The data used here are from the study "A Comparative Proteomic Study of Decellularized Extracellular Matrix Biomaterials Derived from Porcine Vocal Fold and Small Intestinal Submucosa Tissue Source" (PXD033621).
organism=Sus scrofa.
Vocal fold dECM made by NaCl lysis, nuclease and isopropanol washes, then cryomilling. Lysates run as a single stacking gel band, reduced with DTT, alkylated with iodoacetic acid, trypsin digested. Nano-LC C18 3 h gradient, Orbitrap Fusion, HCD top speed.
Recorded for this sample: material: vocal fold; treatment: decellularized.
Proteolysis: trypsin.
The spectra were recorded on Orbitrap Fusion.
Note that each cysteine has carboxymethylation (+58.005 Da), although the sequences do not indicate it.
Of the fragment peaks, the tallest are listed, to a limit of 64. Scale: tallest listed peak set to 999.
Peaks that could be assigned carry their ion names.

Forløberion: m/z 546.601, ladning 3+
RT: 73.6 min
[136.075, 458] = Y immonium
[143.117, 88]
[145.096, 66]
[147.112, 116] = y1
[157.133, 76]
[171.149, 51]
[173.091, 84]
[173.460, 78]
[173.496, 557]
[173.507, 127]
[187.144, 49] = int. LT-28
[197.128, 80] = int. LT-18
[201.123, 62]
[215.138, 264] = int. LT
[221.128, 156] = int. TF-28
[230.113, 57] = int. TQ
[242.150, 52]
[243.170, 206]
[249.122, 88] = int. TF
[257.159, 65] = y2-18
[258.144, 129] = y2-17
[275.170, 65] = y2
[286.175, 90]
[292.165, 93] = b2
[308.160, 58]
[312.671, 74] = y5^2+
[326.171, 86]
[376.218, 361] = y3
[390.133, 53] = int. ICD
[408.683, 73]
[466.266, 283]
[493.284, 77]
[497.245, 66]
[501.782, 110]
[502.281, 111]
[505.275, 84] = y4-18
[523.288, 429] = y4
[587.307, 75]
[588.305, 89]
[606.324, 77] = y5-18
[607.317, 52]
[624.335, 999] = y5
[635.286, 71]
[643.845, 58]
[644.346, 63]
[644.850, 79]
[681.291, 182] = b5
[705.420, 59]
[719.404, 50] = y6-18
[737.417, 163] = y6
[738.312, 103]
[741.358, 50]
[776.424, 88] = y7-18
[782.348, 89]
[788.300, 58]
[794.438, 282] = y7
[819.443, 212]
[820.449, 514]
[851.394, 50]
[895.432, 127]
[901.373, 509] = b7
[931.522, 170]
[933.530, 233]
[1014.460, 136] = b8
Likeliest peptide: YKICDYGLTFTQK - 0.99
Bonds covered: 9 of 12
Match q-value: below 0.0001
Observed mass: 1636.781 Da
Residues the ladder does not order: Y1-K2, I3-D5